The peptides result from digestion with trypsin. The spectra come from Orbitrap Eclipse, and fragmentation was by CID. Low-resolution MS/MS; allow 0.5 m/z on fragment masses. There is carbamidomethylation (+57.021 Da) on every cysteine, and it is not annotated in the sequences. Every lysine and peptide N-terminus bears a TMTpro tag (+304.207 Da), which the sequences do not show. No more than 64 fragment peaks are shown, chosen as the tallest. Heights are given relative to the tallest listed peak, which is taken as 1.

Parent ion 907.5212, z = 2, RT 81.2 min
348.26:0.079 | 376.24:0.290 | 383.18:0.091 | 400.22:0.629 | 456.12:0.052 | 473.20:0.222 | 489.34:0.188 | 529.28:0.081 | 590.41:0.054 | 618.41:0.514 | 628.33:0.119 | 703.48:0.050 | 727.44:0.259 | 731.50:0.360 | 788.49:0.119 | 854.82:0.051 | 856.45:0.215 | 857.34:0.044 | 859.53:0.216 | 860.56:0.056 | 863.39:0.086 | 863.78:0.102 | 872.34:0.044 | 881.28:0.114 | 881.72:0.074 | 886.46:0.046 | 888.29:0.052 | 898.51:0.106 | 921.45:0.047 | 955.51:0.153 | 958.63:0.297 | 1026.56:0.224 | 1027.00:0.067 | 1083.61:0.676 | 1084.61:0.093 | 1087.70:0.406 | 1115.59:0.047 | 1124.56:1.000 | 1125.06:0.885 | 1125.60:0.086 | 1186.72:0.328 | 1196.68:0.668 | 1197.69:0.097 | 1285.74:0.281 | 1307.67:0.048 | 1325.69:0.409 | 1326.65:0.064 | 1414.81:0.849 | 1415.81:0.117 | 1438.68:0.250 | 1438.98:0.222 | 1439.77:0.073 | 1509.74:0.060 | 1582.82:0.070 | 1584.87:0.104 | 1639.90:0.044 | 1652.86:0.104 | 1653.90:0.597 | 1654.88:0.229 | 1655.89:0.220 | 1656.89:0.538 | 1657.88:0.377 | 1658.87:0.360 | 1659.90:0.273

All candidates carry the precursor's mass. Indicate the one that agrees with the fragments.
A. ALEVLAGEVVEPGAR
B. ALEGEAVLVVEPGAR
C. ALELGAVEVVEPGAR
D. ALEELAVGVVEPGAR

ALELGAVEVVEPGAR, choice C.

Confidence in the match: very high
Peak identities: {"y4": 400.22, "y5": 529.28, "y6": 628.33, "y7": 727.44, "y8": 856.45, "y9": 955.51, "y10": 1026.56, "y11": 1083.61, "y12": 1196.68, "y13": 1325.69, "y14": 1438.68, "b1": 376.24, "b2": 489.34, "b3": 618.41, "b4": 731.50, "b5": 788.49, "b6": 859.53, "b7": 958.63, "b8": 1087.70, "b9": 1186.72, "b10": 1285.74, "b11": 1414.81, "b14": 1639.90, "y4-NH3": 383.18, "y13-H2O": 1307.67, "a1": 348.26, "a3": 590.41, "a4": 703.48, "precursor-H2O(2+)": 898.51, "y8+i": 857.34, "b6+i": 860.56, "y11+i": 1084.61, "y12+i": 1197.69, "y13+i": 1326.65, "b11+i": 1415.81}